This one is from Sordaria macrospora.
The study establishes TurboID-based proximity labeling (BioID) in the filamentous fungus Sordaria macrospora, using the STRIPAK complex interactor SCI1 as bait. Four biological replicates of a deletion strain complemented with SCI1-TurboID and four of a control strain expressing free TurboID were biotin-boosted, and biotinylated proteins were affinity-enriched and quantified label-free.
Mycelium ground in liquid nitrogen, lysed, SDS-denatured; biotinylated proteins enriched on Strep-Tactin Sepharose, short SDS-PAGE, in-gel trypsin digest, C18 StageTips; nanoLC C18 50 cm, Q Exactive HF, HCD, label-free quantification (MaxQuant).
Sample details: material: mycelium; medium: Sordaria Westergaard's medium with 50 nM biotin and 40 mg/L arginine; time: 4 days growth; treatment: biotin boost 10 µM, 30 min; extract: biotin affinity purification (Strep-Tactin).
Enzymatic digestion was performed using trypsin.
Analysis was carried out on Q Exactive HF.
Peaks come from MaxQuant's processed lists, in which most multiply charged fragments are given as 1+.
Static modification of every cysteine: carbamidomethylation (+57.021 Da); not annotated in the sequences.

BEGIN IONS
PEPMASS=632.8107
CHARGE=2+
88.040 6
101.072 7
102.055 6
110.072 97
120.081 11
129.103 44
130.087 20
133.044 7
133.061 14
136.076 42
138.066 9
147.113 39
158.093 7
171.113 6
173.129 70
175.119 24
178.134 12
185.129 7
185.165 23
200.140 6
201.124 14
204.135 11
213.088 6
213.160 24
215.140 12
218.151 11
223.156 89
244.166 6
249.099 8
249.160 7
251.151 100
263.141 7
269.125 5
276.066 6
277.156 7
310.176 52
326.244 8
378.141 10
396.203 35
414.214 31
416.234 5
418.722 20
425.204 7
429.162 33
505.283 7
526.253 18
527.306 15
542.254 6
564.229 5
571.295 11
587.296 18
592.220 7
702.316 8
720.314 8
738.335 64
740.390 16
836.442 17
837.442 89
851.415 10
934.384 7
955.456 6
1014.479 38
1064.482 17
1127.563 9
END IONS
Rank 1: HLYLPDTDYK
Estimated confidence: 0.90
PTMs: none
Calculated mass: 1263.6136 Da
Backbone bonds with an ion: 8 of 9
From protein: Proteasome subunit beta (SMACR_08650, A0A8S8ZKE0)
Taxon: Sordaria macrospora
Peaks accounted for: 88.04 [imm. D], 110.07 [imm. H], 129.10 [y1-H2O+], 130.09 [y1-NH3+], 136.08 [imm. Y], 147.11 [y1+], 213.09 [int PD], 223.16 [a2+], 249.16 [int LY-CO], 251.15 [b2+], 277.16 [int LY], 310.18 [y2+], 396.20 [b3-H2O+], 414.21 [b3+], 425.20 [y3+], 429.16 [int PDTD], 526.25 [y4+], 738.34 [y6+], 851.42 [y7+], 955.46 [b8+], 1014.48 [y8+], 1127.56 [y9+]